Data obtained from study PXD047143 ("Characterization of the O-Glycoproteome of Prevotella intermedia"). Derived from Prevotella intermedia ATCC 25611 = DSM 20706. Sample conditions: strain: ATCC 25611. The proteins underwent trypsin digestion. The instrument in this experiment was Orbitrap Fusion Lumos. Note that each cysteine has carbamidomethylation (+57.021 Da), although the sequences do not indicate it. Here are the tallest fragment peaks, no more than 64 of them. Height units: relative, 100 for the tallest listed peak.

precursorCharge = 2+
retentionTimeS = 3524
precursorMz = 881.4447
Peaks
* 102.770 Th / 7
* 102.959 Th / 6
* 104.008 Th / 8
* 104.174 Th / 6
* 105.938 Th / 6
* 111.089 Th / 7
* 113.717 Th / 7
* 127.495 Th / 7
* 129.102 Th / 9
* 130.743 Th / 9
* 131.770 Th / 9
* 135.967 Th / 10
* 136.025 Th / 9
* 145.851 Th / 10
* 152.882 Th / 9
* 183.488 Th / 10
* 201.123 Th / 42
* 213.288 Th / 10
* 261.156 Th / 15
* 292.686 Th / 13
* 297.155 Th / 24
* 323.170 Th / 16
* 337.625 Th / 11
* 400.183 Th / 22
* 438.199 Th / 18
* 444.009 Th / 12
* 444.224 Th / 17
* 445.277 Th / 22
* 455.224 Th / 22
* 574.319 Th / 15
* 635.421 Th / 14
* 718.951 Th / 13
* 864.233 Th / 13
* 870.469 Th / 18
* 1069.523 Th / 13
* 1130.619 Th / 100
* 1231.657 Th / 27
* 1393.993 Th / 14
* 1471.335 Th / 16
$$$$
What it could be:
1) DLNGMTPAQFLEALNK [good]
PTMs: none | Elemental formula: C77H124N20O25S | Theoretical neutral mass: 1760.8767 Da | Error: -1.1 ppm | Matched intensity: 47% | Bonds covered: 6 of 15 | Order not fixed by the main ion series: D1-G4, P7-L11, A13-L14, N15-K16
Ion assignments: 129.102 (y1-H2O), 201.123 (a2), 261.156 (y2), 297.155 (PAQ internal), 400.183 (b4), 444.224 (PAQF internal), 445.277 (y4), 574.319 (y5), 1130.619 (y10), 1231.657 (y11)